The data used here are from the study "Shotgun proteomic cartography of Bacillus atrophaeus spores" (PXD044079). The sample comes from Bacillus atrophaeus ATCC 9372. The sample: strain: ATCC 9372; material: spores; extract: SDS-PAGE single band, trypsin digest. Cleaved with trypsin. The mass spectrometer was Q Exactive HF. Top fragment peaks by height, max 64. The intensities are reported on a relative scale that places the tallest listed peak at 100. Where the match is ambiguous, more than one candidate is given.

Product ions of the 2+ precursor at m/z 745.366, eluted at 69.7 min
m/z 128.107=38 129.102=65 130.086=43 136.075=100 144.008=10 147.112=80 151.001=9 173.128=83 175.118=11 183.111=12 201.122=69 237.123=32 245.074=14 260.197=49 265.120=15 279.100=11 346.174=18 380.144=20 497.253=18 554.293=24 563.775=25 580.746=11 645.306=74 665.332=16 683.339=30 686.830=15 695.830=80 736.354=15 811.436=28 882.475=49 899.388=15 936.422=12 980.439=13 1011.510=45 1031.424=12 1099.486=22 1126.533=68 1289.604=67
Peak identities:
* 147.11 = y1
* 260.20 = y2
* 554.29 = y4
* 683.34 = y5
* 811.44 = y6
* 882.48 = y7
* 1011.51 = y8
* 1126.53 = y9
* 563.78 = y9^2
* 1289.60 = y10
* 645.31 = y10^2
* 695.83 = y11^2
* 201.12 = b2
* 936.42 = b8
* 1099.49 = b9
* 129.10 = y1-H2O
* 130.09 = y1-NH3
* 665.33 = y5-H2O
* 497.25 = y8-H2O^2
* 686.83 = y11-H2O^2
* 183.11 = b2-H2O
* 346.17 = b3-H2O
* 173.13 = a2
* 736.35 = precursor-H2O^2
* 237.12 = int(TY-CO)
* 245.07 = int(DE)
* 265.12 = int(TY)
* 380.14 = int(TYD)
* 136.08 = imm. Y
Putative peptide: VTYDEAKEYMLK
Est. probability: 99%
Also possible: -
Elemental formula: C67H104N14O22S; Monoisotopic mass: 1488.7170 Da; Share of listed intensity explained: 90%; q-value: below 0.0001; Protein match: Oligopeptidase F (BATR1942_03410, A0ABM5LV82); Observed mass: 1488.717 Da; Residues whose order the peaks leave open: none